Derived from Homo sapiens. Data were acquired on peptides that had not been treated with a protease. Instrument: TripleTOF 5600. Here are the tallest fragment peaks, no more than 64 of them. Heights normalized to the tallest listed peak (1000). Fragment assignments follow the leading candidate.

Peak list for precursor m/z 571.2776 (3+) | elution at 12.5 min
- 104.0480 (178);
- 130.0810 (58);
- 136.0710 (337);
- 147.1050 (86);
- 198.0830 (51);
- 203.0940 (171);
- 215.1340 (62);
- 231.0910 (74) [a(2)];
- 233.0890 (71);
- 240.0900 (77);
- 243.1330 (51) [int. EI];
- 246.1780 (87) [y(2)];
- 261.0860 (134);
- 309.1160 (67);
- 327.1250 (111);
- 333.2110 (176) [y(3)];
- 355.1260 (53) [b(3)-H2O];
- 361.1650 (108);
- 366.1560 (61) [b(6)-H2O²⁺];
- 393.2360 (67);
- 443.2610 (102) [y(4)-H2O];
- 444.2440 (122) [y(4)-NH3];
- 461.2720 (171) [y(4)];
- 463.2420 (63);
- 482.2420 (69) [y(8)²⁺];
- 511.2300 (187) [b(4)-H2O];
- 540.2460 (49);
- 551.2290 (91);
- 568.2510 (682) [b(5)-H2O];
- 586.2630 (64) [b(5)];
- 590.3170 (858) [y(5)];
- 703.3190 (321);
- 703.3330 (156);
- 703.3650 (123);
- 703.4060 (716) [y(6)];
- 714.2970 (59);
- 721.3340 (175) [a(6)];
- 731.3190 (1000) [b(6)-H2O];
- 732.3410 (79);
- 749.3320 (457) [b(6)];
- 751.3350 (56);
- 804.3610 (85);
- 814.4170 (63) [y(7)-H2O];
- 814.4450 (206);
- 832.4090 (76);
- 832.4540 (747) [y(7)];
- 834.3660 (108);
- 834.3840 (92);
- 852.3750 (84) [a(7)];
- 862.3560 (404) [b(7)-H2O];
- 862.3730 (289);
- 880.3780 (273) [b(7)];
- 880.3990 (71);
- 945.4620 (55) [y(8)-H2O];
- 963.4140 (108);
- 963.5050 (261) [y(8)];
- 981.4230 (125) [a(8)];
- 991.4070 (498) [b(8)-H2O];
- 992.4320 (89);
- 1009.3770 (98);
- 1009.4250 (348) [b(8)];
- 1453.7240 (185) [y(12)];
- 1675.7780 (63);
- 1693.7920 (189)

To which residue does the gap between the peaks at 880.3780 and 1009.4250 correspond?
Gap: 129.0470 | Match: glutamate (E) | Residue mass: 129.0426

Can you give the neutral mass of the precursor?
By the relation M = (m/z − 1.00728) × 3, M is 1710.811 Da.

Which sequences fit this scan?
EENRGYMEIEQSVK [very high]

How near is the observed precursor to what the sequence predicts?
Error in ppm: +13.2 (calculated m/z 571.2700).

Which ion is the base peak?
Identity of m/z 731.3190: b(6)-H2O - the first 6 residues (EENRGY), charge 1+ after loss of water.

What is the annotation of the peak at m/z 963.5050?
Assignment for m/z 963.5050: y(8), i.e. the last 8 residues (MEIEQSVK), charge 1+.

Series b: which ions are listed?
b5, b6, b7 and b8.